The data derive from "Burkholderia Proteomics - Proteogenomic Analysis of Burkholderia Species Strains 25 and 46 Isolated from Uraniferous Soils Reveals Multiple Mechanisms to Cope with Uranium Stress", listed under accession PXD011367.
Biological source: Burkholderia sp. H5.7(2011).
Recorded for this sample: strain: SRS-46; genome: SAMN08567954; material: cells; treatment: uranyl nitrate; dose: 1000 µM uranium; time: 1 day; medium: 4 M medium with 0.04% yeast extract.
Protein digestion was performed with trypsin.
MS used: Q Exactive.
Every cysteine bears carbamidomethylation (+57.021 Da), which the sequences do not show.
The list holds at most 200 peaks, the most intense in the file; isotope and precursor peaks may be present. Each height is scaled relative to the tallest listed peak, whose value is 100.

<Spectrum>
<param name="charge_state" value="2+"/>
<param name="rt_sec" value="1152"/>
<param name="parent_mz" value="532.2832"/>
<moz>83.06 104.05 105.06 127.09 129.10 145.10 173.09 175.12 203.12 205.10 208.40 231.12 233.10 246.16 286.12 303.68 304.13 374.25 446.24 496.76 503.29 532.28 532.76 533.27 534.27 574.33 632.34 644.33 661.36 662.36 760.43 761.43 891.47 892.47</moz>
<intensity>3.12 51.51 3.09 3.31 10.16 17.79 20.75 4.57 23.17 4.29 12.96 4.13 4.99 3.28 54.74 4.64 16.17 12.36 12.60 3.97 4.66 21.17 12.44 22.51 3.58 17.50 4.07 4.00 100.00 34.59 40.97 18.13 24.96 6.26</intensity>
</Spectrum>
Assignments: 104.05 Imm-M, 105.06 Imm-M+i, 129.10 y1-H2O, 145.10 a2, 173.09 b2, 203.12 int MV-CO, 205.10 int TM-CO, 231.12 int MV, 233.10 int TM, 286.12 b3-H2O, 304.13 b3, 374.25 y3, 446.24 y8(2+), 496.76 y9(2+), 503.29 y4, 532.28 precursor(2+), 574.33 y5, 644.33 y6-NH3, 661.36 y6, 662.36 y6+i, 760.43 y7, 891.47 y8, 892.47 y8+i
Match: ATMVSAEARK - very high, 99%
PTMs: none
Molecular formula: C43H78N14O15S
Intensity explained: 84%
Cleavages seen: 7 of 9
Observed mass: 1062.552 Da